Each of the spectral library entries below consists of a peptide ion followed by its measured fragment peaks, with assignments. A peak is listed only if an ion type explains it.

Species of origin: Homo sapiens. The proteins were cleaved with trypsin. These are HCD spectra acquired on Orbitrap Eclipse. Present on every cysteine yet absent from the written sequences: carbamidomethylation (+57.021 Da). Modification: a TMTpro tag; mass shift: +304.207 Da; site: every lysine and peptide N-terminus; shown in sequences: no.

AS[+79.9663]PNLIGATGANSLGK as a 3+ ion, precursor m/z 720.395
202.082	88	int NS
212.102	102	int PN
230.113	83	int GAT
305.214	99	whole tag
376.250	109	b1
445.272	352	b2-H3PO4
451.319	240	y1
508.341	999	y2
621.425	277	y3
656.368	219	b4-H3PO4
708.456	160	y4
754.344	472	b4
769.451	231	b5-H3PO4
822.499	130	y5
839.434	70	a5
867.428	316	b5
882.535	138	b6-H3PO4
950.557	59	y7
980.510	100	b6
Confidence: almost certain, 99%

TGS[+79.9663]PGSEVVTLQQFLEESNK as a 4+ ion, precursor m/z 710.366
120.080	449	imm(F)
183.112	169	int VT-H2O
187.143	164	int TL-CO
201.123	157	int VT
215.138	216	int TL
242.149	187	int LQ
257.124	290	int QQ
305.214	355	whole tag
406.261	188	b1
451.319	860	y1
532.304	999	b3-H3PO4
565.362	600	y2
630.280	158	b3
652.393	753	y3
686.377	286	b5-H3PO4
781.435	397	y4
784.353	268	b5
853.375	260	b6-H2O
902.450	374	b7-H3PO4
910.477	365	y5
1000.427	209	b7
1023.560	225	y6
Confidence: almost certain, 99%

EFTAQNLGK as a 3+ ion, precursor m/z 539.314
120.080	94	imm(F)
305.213	204	whole tag
434.256	394	b1
451.319	434	y1
508.341	999	y2
553.329	86	a2
581.324	298	b2
621.426	105	y3
664.361	328	b3-H2O
682.372	378	b3
735.465	73	y4
753.408	193	b4
881.466	94	b5
Confidence: almost certain, 99%

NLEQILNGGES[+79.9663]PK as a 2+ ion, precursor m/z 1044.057
305.213	216	whole tag
391.261	54	a1
419.256	421	b1
451.319	183	y1
504.346	115	a2
532.340	220	b2
548.372	999	y2
617.393	128	y3-H3PO4
633.388	82	a3
661.383	448	b3
746.434	83	y4-H3PO4
761.446	127	a4
789.441	786	b4
803.456	69	y5-H3PO4
860.478	224	y6-H3PO4
874.529	131	a5
902.524	516	b5
974.520	214	y7-H3PO4
995.064	378	precursor-H3PO4++
1015.608	271	b6
1087.604	210	y8-H3PO4
1129.650	180	b7
1186.672	78	b8
1200.685	77	y9-H3PO4
1243.693	70	b9
1372.735	63	b10
1441.758	112	b11-H3PO4
Confidence: almost certain, 99%

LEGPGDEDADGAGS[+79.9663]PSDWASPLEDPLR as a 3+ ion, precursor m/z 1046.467
175.118	200	y1
300.118	110	int PSD
305.214	80	whole tag
368.228	61	y3-NH3
385.255	999	y3
390.303	109	a1
418.298	330	b1
500.282	167	y4
519.345	62	a2
547.341	314	b2
604.362	261	b3
629.324	58	y5
839.460	374	y7
873.464	151	b6
926.491	272	y8
927.495	300	y8 isotope
997.529	200	y9
998.531	220	y9 isotope
1117.529	108	b8
1183.606	79	y10
1303.596	76	b10
1304.599	114	b10 isotope
1385.661	56	y12
1386.667	72	y12 isotope
Confidence: highly likely, 90%
Runners-up: LEGPGDEDADGAGSPS[+79.9663]DWASPLEDPLR | less likely, 5%